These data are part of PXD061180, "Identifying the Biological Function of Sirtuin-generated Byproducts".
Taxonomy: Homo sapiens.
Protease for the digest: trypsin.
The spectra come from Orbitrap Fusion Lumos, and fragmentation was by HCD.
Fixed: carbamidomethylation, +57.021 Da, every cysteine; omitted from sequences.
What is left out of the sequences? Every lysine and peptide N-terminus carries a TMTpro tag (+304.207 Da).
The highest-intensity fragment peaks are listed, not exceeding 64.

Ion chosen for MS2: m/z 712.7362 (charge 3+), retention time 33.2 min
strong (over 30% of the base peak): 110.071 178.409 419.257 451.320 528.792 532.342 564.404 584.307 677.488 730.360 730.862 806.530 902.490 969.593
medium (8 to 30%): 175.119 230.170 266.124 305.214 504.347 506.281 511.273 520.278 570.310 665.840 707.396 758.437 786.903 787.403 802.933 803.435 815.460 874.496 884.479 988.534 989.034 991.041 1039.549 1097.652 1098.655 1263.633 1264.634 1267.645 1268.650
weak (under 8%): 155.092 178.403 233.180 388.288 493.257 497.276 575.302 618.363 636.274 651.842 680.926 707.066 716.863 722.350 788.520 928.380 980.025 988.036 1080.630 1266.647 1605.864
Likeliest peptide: NIPEGSHQYELLK (prob. 99%)
Calculated mass: 2135.1872 Da
Mass error: -0.2 ppm
Matched intensity: 69%
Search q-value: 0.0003
Precursor neutral mass: 2135.187 Da
Order taken from the database: P3-E4
Peak labels: y1 +K 451.32, y2 +L 564.40, y3 +L 677.49, y4 +E 806.53, y5 +Y 969.59, y6 +Q 1097.65, y11^2 802.93, b1 +N 419.26, b2 +I 532.34, b4 +PE 758.44, b5 +G 815.46, b6 +S 902.49, b7 +H 1039.55, b7^2 520.28, b8^2 +Q 584.31, b9^2 +Y 665.84, b10^2 +E 730.36, b11^2 +L 786.90, y4-H2O 788.52, y6-NH3 1080.63, b6-H2O 884.48, b7-H2O^2 511.27, b8-H2O^2 575.30, a2 504.35, a6 874.50, precursor-NH3^3 707.07, HQ internal 266.12, PEGSHQ internal 636.27, immonium H 110.07, cleaved tag 305.21, precursor-NH3^3+i 707.40, b10^2+i 730.86, b11^2+i 787.40, y11^2+i 803.44, y6+i 1098.66